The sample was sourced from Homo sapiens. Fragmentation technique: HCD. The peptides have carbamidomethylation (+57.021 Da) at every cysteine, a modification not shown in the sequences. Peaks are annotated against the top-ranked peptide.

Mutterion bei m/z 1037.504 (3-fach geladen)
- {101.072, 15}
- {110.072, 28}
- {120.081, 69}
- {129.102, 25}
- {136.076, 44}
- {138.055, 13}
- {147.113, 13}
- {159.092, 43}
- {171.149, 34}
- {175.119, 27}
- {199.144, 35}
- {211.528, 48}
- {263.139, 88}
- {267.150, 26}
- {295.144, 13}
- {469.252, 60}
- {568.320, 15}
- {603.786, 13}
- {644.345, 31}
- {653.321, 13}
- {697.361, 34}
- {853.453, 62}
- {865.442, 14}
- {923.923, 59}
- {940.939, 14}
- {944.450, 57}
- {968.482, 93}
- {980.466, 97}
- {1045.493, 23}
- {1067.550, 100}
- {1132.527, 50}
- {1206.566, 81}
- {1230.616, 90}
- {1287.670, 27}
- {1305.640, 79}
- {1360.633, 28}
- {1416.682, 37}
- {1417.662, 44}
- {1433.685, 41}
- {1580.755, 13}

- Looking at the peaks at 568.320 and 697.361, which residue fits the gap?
  Gap: 129.041 | Match: glutamate (E) | Residue mass: 129.043

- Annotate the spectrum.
  y1 +K	147.113
y4 +HNA	469.252
y5 +V	568.320
y6 +E	697.361
y8 +GV	853.453
y9 +D	968.482
y10 +V	1067.550
y11 +Y	1230.616
y12 +W	1416.682
b2 +VV	199.144
b8	865.442
b9 +D	980.466
b11 +PE	1206.566
b11^2+	603.786
b12 +V	1305.640
b12^2+	653.321
b13 +Q	1433.685
b14 +F	1580.755
b16^2+ +NW	940.939
y1-H2O	129.102
y16-NH3^2+	944.450
a2	171.149
internal-YV	263.139
imm Q	101.072
imm H	110.072
imm F	120.081
imm Y	136.076
imm W	159.092

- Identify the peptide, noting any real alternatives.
  VVVDVSHEDPEVQFNWYVDGVEVHNAK, 0.99

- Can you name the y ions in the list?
  y1, y4, y5, y6, y8, y9, y10, y11 and y12.